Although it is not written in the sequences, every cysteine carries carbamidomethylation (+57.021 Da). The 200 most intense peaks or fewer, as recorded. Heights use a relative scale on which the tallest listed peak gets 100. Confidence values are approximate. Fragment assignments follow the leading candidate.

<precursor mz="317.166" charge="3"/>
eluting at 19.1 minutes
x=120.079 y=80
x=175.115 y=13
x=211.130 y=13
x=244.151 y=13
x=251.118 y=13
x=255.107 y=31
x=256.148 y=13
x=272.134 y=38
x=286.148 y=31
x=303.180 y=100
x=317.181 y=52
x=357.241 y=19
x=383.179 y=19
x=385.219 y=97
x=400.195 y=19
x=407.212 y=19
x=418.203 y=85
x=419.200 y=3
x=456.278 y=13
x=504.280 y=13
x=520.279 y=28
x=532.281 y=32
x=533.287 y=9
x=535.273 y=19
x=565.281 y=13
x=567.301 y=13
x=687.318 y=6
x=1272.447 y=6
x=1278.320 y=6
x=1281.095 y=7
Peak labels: 120.08 [immonium F], 175.12 [y1], 255.11 [b2-17], 272.13 [b2], 286.15 [y2-17], 303.18 [y2], 385.22 [b3], 400.20 [y3-18], 418.20 [y3], 419.20 [y3 13C], 532.28 [b4], 533.29 [b4 13C], 565.28 [y4]
Rank 1: DRLFDQR
Match probability: 0.99
Also possible: none in contention
Modified residues: none | Elemental formula: C40H64N14O13 | Bond coverage: 5 of 6 | Measured neutral mass: 948.476 Da

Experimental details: Digestion of the proteins employed trypsin.